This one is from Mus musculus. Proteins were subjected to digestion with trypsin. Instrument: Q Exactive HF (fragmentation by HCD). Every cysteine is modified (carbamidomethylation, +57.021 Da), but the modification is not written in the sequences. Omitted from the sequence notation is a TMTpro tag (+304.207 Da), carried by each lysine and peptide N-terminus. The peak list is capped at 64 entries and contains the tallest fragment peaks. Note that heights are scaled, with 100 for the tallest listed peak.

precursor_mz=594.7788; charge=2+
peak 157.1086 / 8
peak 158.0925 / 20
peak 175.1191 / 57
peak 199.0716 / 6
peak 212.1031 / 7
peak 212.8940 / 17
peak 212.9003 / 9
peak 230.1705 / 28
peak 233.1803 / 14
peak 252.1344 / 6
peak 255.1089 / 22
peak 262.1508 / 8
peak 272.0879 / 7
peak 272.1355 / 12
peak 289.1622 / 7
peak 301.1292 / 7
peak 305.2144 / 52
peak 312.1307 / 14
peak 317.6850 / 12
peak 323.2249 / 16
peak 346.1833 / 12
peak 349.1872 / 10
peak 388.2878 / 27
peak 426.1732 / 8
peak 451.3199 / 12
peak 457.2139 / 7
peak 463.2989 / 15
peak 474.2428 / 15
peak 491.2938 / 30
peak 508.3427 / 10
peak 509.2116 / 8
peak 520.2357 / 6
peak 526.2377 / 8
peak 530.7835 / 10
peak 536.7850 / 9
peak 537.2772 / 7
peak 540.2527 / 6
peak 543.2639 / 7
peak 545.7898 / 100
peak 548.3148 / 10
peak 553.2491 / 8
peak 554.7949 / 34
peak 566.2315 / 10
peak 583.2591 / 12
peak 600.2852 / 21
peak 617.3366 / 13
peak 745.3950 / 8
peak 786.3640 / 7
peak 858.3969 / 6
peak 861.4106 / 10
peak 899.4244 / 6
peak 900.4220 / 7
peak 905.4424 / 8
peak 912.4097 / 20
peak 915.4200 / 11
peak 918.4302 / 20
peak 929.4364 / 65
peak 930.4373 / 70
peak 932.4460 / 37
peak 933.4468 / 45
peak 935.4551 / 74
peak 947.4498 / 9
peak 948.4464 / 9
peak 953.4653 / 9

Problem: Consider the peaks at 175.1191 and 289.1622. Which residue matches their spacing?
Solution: They sit 114.0431 apart, and that matches asparagine (N) (residue mass 114.0429).

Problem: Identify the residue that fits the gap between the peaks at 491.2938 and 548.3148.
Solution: The difference is 57.0210, which corresponds to glycine (G), residue mass 57.0215.

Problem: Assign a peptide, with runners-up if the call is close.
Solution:
1. WGS(ph)QGNR 99%

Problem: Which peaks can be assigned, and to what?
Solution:
175.1191: y1
289.1622: y2
346.1833: y3
474.2428: y4
491.2938: b1
548.3148: b2
157.1086: y1-H2O
158.0925: y1-NH3
272.1355: y2-NH3
457.2139: y4-NH3
543.2639: y5-H3PO4
600.2852: y6-H3PO4
617.3366: b3-H3PO4
745.3950: b4-H3PO4
463.2989: a1
545.7898: p-H3PO4++
305.2144: intact tag

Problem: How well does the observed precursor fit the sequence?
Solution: The theoretical m/z is 594.7777, which gives an error of +1.8 ppm.